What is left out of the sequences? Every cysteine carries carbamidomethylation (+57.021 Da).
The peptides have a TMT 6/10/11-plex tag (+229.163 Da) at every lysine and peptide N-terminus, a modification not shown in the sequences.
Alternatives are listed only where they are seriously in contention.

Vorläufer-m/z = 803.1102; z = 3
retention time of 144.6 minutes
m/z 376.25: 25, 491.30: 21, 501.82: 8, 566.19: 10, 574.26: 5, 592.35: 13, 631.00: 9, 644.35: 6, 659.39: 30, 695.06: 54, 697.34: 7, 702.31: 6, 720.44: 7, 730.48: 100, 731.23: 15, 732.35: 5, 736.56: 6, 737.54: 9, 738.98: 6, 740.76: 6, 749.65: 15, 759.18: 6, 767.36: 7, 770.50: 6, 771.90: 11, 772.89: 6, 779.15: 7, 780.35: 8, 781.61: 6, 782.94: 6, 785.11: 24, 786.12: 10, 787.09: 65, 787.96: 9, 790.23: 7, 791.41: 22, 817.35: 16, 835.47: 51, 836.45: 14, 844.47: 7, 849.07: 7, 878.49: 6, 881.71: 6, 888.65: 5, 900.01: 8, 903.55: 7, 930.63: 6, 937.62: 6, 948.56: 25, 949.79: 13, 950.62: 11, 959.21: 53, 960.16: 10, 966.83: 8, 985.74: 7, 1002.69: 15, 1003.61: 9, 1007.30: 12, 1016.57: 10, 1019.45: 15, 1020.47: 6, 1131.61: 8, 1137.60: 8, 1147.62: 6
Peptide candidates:
  AVVQYLVEEGAAIDQTDK, 99%
PTMs: only the fixed ones
Precursor error: +1.6 ppm
Share of listed intensity explained: 62%
From protein: Protein TANC1 (TANC1, Q9C0D5)
Species: Homo sapiens
Order not shown by the fragments: A1-L6
Annotated peaks: 376.25 -> y1 | 491.30 -> y2 | 592.35 -> y3 | 631.00 -> b9^2 | 659.39 -> b10^2 | 695.06 -> b11^2 | 720.44 -> y4 | 730.48 -> b12^2 | 787.09 -> b13^2 | 817.35 -> y5-H2O | 835.47 -> y5 | 836.45 -> y5 M+1 | 844.47 -> b14^2 | 903.55 -> b6 | 948.56 -> y6 | 959.21 -> b16^2 | 1002.69 -> b7 | 1003.61 -> b7 M+1 | 1016.57 -> b17^2 | 1019.45 -> y7 | 1020.47 -> y7 M+1 | 1131.61 -> b8 | 1147.62 -> y9

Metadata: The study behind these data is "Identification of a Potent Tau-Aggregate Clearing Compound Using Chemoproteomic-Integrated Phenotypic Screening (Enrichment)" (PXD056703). The sample was taken from Homo sapiens. Sample conditions: strain: SH-SY5Y; material: cell lysate; extract: streptavidin enrichment of probe-labelled proteins. The sample was digested using trypsin. Run on Orbitrap Fusion Lumos, fragmented with CID. Low-resolution MS/MS; allow 0.5 m/z on fragment masses.